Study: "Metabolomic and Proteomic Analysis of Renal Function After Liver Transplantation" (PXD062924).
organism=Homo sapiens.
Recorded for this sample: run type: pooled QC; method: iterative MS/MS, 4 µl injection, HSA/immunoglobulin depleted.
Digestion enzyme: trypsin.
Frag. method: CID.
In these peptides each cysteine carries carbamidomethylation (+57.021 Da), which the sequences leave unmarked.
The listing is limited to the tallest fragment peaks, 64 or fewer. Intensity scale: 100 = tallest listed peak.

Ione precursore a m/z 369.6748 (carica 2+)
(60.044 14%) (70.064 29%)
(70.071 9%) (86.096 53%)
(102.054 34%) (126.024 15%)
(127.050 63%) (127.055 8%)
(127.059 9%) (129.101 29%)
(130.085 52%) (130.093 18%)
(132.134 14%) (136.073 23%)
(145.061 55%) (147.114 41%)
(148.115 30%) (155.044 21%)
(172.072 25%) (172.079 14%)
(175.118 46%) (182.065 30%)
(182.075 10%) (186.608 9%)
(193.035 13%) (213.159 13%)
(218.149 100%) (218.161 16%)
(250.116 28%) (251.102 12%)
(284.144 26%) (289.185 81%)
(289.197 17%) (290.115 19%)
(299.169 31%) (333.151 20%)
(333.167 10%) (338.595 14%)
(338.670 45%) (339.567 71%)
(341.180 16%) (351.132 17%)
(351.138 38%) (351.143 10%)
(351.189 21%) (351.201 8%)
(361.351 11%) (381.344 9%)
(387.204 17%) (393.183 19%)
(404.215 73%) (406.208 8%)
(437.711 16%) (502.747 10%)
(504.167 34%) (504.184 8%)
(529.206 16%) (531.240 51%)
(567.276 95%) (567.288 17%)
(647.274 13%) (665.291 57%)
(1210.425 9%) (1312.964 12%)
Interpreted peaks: y(1) +K 147.114; y(2) +A 218.149; y(3) +A 289.185; y(4) +D 404.215; y(5) +Y 567.276; y(5)++ 284.144; b(2) +GN 172.072; y(1)-H2O 129.101; y(1)-NH3 130.085; b(2)-NH3 155.044; b(5)-NH3 504.167; Y immonium 136.073
Top candidate: GNYDAAK
Confidence: 99%
Not ruled out: n/a
Backbone bonds with an ion: 5 of 6
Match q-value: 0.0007